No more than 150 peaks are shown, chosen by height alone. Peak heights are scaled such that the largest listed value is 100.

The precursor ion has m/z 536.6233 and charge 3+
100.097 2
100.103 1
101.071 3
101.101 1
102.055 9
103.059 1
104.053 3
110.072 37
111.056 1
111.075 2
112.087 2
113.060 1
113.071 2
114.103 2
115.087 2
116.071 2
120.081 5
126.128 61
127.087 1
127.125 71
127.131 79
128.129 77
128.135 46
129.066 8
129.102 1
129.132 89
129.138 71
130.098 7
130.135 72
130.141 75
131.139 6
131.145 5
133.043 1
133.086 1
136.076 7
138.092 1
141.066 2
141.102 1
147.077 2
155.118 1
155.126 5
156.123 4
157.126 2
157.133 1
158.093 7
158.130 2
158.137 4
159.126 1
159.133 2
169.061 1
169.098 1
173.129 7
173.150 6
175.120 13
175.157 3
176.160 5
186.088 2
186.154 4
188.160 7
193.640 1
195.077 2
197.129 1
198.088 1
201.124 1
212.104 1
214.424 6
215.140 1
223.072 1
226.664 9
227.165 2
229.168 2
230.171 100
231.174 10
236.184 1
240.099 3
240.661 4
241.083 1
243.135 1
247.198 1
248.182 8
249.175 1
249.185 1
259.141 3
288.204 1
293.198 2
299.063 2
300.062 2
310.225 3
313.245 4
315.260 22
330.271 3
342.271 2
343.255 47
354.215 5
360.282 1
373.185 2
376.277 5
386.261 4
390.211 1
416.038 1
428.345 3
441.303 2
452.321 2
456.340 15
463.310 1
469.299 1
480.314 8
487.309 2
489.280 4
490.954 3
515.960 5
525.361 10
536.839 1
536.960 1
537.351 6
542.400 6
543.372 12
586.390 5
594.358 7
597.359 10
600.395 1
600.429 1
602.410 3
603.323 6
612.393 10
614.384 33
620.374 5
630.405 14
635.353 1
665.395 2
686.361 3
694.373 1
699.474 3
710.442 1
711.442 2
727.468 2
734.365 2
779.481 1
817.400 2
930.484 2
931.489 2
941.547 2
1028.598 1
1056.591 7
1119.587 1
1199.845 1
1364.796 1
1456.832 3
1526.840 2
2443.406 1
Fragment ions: 175.120 is y1 +R | 390.211 is y3 +NT | 489.280 is y4 +V | 603.323 is y5 +N | 734.365 is y6 +M | 193.640 is b1^2+ +(tmt)-R | 614.384 is b3 +LD | 727.468 is b4 +L | 1119.587 is b7 +M(ox)MN | 158.093 is y1-NH3 | 259.141 is y2-NH3 | 373.185 is y3-NH3 | 817.400 is y7-CH4SO | 930.484 is y8-CH4SO | 597.359 is b3-NH3 | 710.442 is b4-NH3 | 941.547 is b6-CH4SO | 586.390 is a3 | 699.474 is a4 | 104.053 is imm. M | 112.087 is imm. R-NH3 | 230.171 is intact tag | 126.128 is tag reporter | 127.125 is tag reporter | 127.131 is tag reporter | 128.129 is tag reporter | 128.135 is tag reporter | 129.132 is tag reporter | 129.138 is tag reporter | 130.135 is tag reporter | 130.141 is tag reporter | 131.139 is tag reporter | 131.145 is tag reporter | 231.174 is intact tag isotope
Putative IDs:
#1 (tmt)-RLDLM(ox)MNVNTR - 95%
Modifications: a TMT 6/10/11-plex tag on the N-terminus and oxidation on M5; Chemical formula: C63[13C]4H119N20[15N]O20S2; Calculated mass: 1606.8486 Da; Mass error: -0.3 ppm; Backbone bonds with an ion: 8 of 10; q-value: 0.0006; Protein match: Hydroxysteroid dehydrogenase-like protein 2 (HSDL2, Q6YN16); Residues: 117-127; Precursor neutral mass: 1606.848 Da

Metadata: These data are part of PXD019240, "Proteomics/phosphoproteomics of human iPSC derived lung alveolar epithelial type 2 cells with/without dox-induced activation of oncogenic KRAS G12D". The biological material was derived from Homo sapiens. Sample details: strain: iPSC line with NKX2-1 GFP and SFTPC tdTomato reporters; material: iPSC-derived alveolar epithelial type 2 cells; genotype: doxycycline-inducible KRAS G12D in AAVS1; extract: whole proteome; tmt mix: doxycycline vs vehicle. Peptides were produced with trypsin as the protease. Mass spectrometer used: Q Exactive HF-X. These are deconvoluted peaks, so an ion of higher charge, the precursor included, can appear at its 1+ m/z.